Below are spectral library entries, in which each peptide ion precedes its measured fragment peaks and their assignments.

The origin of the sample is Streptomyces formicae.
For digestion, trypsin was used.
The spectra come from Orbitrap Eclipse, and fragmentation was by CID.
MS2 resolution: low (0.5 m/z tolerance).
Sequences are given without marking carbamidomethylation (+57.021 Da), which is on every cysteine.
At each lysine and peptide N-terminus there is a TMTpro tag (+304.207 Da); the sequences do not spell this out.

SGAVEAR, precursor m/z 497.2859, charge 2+
{158.11, 2} y1-NH3, {175.14, 4} y1, {229.05, 4}, {230.18, 1}
{246.09, 60} y2, {340.20, 2}, {374.67, 2}, {392.21, 2} b1
{471.15, 1}, {476.22, 1}, {488.31, 20} precursor-H2O++, {520.30, 4} b3
{619.38, 12} b4, {689.39, 2}, {720.47, 3} a5, {748.01, 3}
{748.46, 100} b5, {749.54, 2} b5 M+1, {764.42, 4}, {819.43, 9} b6
{832.45, 7}, {833.47, 13}, {834.49, 5}, {835.42, 9}
{836.41, 15}, {837.46, 15}, {838.42, 14}, {839.42, 16}
{862.36, 1}, {863.41, 1}
Match confidence: very high, 99%

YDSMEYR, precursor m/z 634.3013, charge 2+
{206.06, 3}, {321.17, 6} y2-NH3, {338.17, 54} y2, {339.20, 3}
{468.19, 5} b1, {487.28, 33}, {512.87, 3}, {513.24, 50}
{522.64, 2}, {556.26, 2}, {566.42, 4}, {583.31, 49} b2
{583.89, 3}, {584.23, 5}, {590.27, 4}, {598.38, 3} y4
{616.34, 13}, {625.35, 12} precursor-H2O++, {670.21, 2}, {670.53, 3} b3
{685.29, 51} y5, {686.23, 4} y5 M+1, {800.34, 5} y6, {801.40, 9} b4
{871.97, 3}, {872.98, 3}, {873.50, 3}, {902.33, 4}
{930.44, 100} b5, {931.41, 11} b5 M+1, {1038.46, 6}, {1093.50, 11} b6
{1106.49, 7}, {1107.44, 23}, {1108.52, 8}, {1109.44, 10}
{1110.44, 18}, {1111.50, 20}, {1112.45, 28}, {1113.48, 20}
Match confidence: very high, 99%

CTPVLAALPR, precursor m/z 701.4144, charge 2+
{255.07, 4} y2-NH3, {381.67, 3}, {438.21, 10} y4-H2O, {451.24, 4}
{465.15, 12} b1, {473.74, 14}, {509.30, 4} y5-H2O, {527.38, 3} y5
{566.32, 12} b2, {628.16, 4}, {646.82, 4}, {668.23, 6}
{674.98, 7}, {675.36, 5}, {679.40, 21}, {683.31, 4}
{692.45, 13} precursor-H2O++, {693.00, 3}, {762.41, 7} b4, {836.52, 21} y8
{875.58, 5} b5, {937.62, 23} y9, {946.57, 7} b6, {964.00, 4}
{973.98, 3}, {974.51, 6}, {1017.58, 10} b7, {1097.62, 5}
{1130.64, 18} b8, {1131.64, 3} b8 M+1, {1172.66, 13}, {1240.64, 5}
{1241.69, 29}, {1242.64, 12}, {1243.82, 4}, {1244.71, 20}
{1245.71, 43}, {1246.30, 4}, {1246.71, 100}, {1247.70, 28}
Match confidence: very high, 99%